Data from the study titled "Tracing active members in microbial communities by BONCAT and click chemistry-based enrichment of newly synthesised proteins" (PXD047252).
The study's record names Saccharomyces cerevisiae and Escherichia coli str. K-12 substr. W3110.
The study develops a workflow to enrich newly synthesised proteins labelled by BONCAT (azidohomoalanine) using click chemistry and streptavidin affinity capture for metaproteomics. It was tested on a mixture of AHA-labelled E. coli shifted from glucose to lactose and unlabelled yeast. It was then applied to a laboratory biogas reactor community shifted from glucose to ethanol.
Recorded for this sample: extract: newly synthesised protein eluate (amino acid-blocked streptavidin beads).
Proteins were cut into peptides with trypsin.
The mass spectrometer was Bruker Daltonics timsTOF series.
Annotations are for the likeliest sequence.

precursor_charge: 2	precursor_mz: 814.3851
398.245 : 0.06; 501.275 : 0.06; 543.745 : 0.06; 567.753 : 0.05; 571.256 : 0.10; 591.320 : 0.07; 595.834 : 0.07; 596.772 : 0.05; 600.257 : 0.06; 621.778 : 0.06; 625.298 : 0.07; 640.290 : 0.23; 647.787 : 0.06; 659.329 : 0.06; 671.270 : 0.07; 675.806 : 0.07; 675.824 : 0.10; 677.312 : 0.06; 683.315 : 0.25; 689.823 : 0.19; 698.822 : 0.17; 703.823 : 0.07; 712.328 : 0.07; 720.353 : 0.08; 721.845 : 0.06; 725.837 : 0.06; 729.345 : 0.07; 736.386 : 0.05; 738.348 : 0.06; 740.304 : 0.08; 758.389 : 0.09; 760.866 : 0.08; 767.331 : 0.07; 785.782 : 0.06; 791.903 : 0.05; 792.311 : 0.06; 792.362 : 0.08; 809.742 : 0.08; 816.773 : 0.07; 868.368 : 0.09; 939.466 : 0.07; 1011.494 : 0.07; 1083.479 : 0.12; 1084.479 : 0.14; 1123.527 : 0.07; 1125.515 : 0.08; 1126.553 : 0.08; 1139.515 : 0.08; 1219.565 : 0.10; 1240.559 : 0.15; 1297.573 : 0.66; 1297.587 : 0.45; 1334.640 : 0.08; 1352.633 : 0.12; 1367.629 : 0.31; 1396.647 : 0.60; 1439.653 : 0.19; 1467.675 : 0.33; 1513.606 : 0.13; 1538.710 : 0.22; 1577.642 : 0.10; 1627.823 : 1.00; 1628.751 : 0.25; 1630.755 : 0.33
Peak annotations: [(591.32, "b6"), (1011.49, "b10"), (1125.52, "b11"), (1240.56, "b12"), (1297.59, "b13"), (1396.65, "b14"), (698.82, "b14²⁺"), (1467.68, "b15"), (1538.71, "b16"), (600.26, "y7-NH3"), (1352.63, "y14-H2O"), (677.31, "y14-NH3²⁺"), (640.29, "b13-H2O²⁺"), (689.82, "b14-H2O²⁺"), (725.84, "b15-NH3²⁺"), (760.87, "b16-H2O²⁺"), (683.32, "PVHFDS internal")]
Ranking: {"GVTPVHFDSANDGVAAA": "99%"}
Modifications: none; Calculated mass: 1626.7638 Da; Mass error: -5.0 ppm; Backbone bonds with an ion: 8 of 16; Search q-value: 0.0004; Precursor neutral mass: 1626.756 Da; Specificity: one end was not made by the enzyme; Order not fixed by the main ion series: G1-H6, F7-A10